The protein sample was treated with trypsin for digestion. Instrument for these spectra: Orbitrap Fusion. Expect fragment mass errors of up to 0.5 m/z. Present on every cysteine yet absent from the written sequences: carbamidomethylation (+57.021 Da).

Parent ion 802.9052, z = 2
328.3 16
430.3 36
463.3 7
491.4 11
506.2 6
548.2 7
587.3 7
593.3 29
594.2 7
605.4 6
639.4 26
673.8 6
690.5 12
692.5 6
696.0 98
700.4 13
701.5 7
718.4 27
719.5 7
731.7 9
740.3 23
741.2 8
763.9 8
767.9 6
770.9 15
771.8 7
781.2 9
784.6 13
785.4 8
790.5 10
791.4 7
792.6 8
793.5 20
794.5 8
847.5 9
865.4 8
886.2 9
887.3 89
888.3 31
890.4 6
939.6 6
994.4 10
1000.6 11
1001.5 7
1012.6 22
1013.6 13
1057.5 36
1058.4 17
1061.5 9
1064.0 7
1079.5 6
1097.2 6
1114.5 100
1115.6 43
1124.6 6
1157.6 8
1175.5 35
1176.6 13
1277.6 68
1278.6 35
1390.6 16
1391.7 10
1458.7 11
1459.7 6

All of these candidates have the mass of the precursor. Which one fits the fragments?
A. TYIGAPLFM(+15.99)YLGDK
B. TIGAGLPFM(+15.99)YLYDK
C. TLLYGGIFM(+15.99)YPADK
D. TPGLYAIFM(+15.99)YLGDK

C fits best. Count the b and y ions that match: 2 for A, 4 for B, 20 for C and 1 for D.

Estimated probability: 99%
Labelled peaks:
mz,ion
430.3,y4
593.3,y5
740.3,y6
887.3,y7
1000.6,y8
1057.5,y9
1114.5,y10
1277.6,y11
639.4,y11(2+)
1390.6,y12
696.0,y12(2+)
328.3,b3
491.4,b4
548.2,b5
605.4,b6
718.4,b7
865.4,b8
1012.6,b9
1175.5,b10
1458.7,b13
587.3,b6-H2O
700.4,b7-H2O
847.5,b8-H2O
994.4,b9-H2O
1157.6,b10-H2O
463.3,a4
690.5,a7
594.2,y5 isotope
701.5,b7-H2O isotope
719.5,b7 isotope
741.2,y6 isotope
888.3,y7 isotope
1001.5,y8 isotope
1013.6,b9 isotope
1058.4,y9 isotope
1115.6,y10 isotope
1176.6,b10 isotope
1278.6,y11 isotope
1391.7,y12 isotope
1459.7,b13 isotope